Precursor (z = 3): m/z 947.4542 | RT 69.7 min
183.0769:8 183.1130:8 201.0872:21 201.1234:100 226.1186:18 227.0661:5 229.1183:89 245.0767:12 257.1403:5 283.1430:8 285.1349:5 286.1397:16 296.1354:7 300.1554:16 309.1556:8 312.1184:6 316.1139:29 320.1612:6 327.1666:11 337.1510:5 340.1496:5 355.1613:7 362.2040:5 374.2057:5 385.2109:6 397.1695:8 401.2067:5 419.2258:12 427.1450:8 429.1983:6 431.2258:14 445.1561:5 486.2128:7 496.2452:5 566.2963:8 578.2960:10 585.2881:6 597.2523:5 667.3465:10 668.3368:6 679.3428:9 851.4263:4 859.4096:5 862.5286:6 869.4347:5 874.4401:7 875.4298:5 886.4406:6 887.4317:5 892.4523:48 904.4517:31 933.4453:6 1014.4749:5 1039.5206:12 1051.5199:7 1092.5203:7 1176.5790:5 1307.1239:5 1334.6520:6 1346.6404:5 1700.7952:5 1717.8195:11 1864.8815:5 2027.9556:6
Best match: VEAEDLGVYFC[Carbamidomethyl]SQSTH[Carbamidomethyl]VPPTFGGGTK [doubtful]
Measured neutral mass: 2839.341 Da
Fragment assignments:
- internal-EA-H2O, 183.0769
- internal-EA, 201.0872
- a2, 201.1234
- internal-ED-H2O, 227.0661
- b2, 229.1183
- internal-ED, 245.0767
- internal-DLG, 286.1397
- internal-TH[Carbamidomethyl], 296.1354
- b3, 300.1554
- internal-AED, 316.1139
- internal-GVY, 320.1612
- y4, 362.2040
- internal-DLGV, 385.2109
- y5-H2O, 401.2067
- y5, 419.2258
- b4, 429.1983
- y9^2+, 431.2258
- internal-EAED, 445.1561
- y6, 566.2963
- y7, 667.3465
- y16^2+, 859.4096
- y18^2+, 1014.4749
- y20^2+, 1092.5203
- y16-NH3, 1700.7952
- y16, 1717.8195
- y17, 1864.8815
- y18, 2027.9556

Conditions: Protease used: trypsin. The instrument in this experiment was Q Exactive; ions were fragmented by HCD.